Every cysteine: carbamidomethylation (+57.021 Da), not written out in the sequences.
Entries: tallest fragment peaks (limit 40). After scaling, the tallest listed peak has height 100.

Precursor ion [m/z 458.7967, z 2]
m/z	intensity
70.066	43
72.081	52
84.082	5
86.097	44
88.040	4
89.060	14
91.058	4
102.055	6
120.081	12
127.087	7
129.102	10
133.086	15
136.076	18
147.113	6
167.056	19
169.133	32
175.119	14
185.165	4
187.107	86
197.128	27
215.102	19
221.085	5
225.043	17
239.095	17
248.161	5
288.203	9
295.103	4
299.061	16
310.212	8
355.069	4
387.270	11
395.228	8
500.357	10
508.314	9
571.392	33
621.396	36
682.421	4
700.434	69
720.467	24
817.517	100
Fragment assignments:
147.113,y1 +K
248.161,y2 +T
395.228,y3 +F
508.314,y4 +L
621.396,y5 +I
720.467,y6 +V
817.517,y7 +P
197.128,b2 +VP
129.102,y1-H2O
169.133,a2
310.212,internal PVI
70.066,immonium P
72.081,immonium V
84.082,immonium K-NH3
86.097,immonium L/I
120.081,immonium F
Ranked matches:
1. VPVILFTK (99%)
PTMs: none
Chemical formula: C46H77N9O10
Error: -0.5 ppm
Intensity explained: 51%
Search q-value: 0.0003
Measured neutral mass: 915.579 Da
Order not fixed by the main ion series: none

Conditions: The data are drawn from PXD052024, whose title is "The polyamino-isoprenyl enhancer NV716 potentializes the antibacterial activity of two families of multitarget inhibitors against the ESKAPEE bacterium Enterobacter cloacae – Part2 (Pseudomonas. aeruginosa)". Sample from Pseudomonas aeruginosa BWHPSA046. Conditions of this sample: strain: PAO1; material: total cell lysate; extract: streptavidin enrichment of desthiobiotin-clicked proteins. Proteins were cut into peptides with trypsin. These spectra were measured on Q Exactive Plus. Fragment peaks have been charge-reduced to 1+ wherever their charge could be determined.